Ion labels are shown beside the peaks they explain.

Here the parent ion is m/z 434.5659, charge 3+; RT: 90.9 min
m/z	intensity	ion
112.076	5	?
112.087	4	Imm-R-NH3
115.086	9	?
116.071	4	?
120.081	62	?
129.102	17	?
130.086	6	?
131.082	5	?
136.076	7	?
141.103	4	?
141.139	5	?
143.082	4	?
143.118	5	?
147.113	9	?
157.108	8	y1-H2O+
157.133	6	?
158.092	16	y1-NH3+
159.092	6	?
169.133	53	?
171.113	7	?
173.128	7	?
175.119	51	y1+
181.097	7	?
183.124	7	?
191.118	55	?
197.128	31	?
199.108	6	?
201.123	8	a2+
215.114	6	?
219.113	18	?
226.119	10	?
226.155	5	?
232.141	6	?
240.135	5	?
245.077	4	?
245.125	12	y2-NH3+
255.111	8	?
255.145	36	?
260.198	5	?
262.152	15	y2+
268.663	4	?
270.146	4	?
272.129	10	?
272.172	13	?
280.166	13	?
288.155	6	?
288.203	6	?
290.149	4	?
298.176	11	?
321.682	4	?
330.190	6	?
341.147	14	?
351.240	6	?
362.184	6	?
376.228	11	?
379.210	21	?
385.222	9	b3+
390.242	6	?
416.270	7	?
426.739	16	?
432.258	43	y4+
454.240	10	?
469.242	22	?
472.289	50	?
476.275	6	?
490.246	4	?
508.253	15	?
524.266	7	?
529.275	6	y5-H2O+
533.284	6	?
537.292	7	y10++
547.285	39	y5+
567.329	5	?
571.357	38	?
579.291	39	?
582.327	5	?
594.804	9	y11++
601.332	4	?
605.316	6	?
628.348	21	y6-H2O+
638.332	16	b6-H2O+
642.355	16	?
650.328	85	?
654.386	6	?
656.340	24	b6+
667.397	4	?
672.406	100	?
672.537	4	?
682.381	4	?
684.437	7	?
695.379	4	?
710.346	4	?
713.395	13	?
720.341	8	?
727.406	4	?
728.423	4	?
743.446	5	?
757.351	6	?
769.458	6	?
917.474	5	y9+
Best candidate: IDRPSSVDGISR
ID confidence: 0.99
Mods: none
Formula: C53H92N18O20
Precursor error: +1.8 ppm
Share of listed intensity explained: 21%
Cleavages seen: 8 of 11
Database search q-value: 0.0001
Species: Mycobacterium tuberculosis
Measured neutral mass: 1300.676 Da
Order not fixed by the main ion series: P4-S6, G9-I10
Probable second peptide in the scan: AFAAEFGR, charge 2, m/z 434.72; its peaks: 219.113 -> b2+, 232.141 -> y2+, 290.149 -> b3+, 379.210 -> y3+, 508.253 -> y4+, 579.291 -> y5+, 650.328 -> y6+

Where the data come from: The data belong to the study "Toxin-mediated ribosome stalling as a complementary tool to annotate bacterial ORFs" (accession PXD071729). Species sampled: Mycobacterium tuberculosis H37Rv. The digestion used trypsin. Analysis was carried out on Orbitrap Eclipse.